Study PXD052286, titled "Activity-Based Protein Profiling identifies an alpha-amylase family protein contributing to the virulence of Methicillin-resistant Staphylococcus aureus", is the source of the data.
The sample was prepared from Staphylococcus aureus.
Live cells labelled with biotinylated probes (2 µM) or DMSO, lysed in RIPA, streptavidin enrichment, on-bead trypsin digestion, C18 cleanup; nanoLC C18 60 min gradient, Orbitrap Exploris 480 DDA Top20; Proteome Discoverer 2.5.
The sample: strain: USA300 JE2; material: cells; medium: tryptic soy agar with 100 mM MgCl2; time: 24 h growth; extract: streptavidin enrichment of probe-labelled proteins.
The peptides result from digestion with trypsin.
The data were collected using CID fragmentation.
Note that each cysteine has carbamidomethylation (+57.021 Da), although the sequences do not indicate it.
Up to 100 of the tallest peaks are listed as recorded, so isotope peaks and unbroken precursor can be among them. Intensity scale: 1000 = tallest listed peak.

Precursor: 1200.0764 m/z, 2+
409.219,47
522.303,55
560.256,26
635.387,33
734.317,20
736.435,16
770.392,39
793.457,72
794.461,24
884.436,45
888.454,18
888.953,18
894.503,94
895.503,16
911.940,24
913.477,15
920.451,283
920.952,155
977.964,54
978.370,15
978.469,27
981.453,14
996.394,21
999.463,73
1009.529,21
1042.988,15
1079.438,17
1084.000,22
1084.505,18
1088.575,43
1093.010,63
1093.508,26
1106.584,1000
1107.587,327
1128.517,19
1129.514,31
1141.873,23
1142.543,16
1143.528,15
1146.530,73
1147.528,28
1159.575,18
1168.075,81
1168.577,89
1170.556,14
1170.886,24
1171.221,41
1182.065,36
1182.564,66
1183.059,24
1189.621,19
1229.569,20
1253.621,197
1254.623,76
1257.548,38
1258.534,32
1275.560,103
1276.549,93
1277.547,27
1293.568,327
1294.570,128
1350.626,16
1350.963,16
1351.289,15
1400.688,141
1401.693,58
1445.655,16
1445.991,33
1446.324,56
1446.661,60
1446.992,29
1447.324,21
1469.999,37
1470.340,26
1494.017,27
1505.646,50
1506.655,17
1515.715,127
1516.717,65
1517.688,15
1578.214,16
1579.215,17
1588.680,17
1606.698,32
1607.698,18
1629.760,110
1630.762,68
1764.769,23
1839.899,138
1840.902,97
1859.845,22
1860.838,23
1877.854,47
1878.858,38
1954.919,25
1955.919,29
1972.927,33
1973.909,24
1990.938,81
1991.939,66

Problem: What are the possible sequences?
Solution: ITTEDPLNDFM[Oxidation]PDTGTIIAYR, 99%

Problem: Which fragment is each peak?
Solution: 409.219 y3, 522.303 y4, 560.256 b5, 635.387 y5, 734.317 int(PLNDFM[Oxidation]), 736.435 y6, 770.392 b7, 793.457 y7, 794.461 y7 isotope, 884.436 b8, 888.454 y16-64^2, 888.953 y16-64^2 isotope, 894.503 y8, 895.503 y8 isotope, 911.940 y16-17^2, 920.451 y16^2, 920.952 y16^2 isotope, 977.964 y17^2, 978.469 y17^2 isotope, 981.453 b9-18, 999.463 b9, 1009.529 y9, 1084.000 y19-18^2, 1084.505 y19-18^2 isotope, 1088.575 y10-18, 1093.010 y19^2, 1093.508 y19^2 isotope, 1106.584 y10, 1107.587 y10 isotope, 1128.517 b10-18, 1129.514 b10-17, 1143.528 y20^2, 1146.530 b10, 1147.528 b10 isotope, 1168.075 p-64^2, 1168.577 p-64^2 isotope, 1189.621 y11-64, 1229.569 b11-64, 1253.621 y11, 1254.623 y11 isotope, 1275.560 b11-18, 1293.568 b11, 1294.570 b11 isotope, 1400.688 y12, 1401.693 y12 isotope, 1505.646 b13, 1506.655 b13 isotope, 1515.715 y13, 1516.717 y13 isotope, 1588.680 b14-18, 1606.698 b14, 1607.698 b14 isotope, 1629.760 y14, 1630.762 y14 isotope, 1764.769 b16, 1839.899 y16, 1840.902 y16 isotope, 1859.845 b17-18, 1860.838 b17-18 isotope, 1877.854 b17, 1878.858 b17 isotope, 1954.919 y17, 1955.919 y17 isotope, 1972.927 b18-18, 1990.938 b18, 1991.939 b18 isotope

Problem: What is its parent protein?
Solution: Pyruvate carboxylase (pycA, A0A0H3JRU9), residues 347 to 367.

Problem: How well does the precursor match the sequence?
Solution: The calculated m/z equals 1200.0754; accordingly, the error equals +0.8 ppm.